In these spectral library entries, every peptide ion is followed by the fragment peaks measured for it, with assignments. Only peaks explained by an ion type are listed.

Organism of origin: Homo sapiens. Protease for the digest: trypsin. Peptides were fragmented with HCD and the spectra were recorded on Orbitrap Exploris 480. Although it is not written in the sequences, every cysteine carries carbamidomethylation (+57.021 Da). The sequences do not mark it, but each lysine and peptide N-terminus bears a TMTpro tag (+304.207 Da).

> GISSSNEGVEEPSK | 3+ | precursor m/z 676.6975
305.214 64 tag ion
318.206 86 y3^2+
362.236 186 b1
447.325 73 a2
451.320 101 y1
475.320 244 b2
538.352 116 y2
562.351 77 b3
635.405 264 y3
649.386 66 b4
718.405 999 b5-18
1036.524 92 b8
Certainty: almost certain, 99%

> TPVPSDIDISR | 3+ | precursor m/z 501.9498
157.097 89 int PS-28
158.092 35 y1-17
175.119 146 y1
185.092 54 int PS
201.123 45 int IS
229.118 30 int DI
245.125 55 y2-17
262.151 45 y2
282.108 38 int PSD-18
300.119 96 int PSD
305.215 73 tag ion
375.235 228 y3
378.267 69 a1
406.262 999 b1
431.178 38 int SDID
490.262 93 y4
528.230 62 int PSDID
574.388 126 a3
602.383 177 b3
603.346 191 y5
718.373 111 y6
787.395 30 y7-18
805.405 261 y7
884.447 47 y8-18
902.458 247 y8
Certainty: almost certain, 99%

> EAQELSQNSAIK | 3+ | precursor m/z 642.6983
198.087 39 int SQ-18
201.123 34 int LS
202.082 90 int NS
216.098 120 int SQ
243.109 42 int QN
273.119 34 int NSA
305.214 82 tag ion
312.132 38 int SQN-18
330.141 46 int SQN
434.257 261 b1
451.320 818 y1
505.294 306 b2
564.404 488 y2
605.357 46 a3
633.353 514 b3
635.441 193 y3
722.474 128 y4
734.401 134 a4
745.369 41 b4-17
762.396 999 b4
819.489 43 y5-17
836.516 75 y5
847.485 61 a5
875.479 256 b5
944.502 94 b6-18
962.512 123 b6
Certainty: almost certain, 99%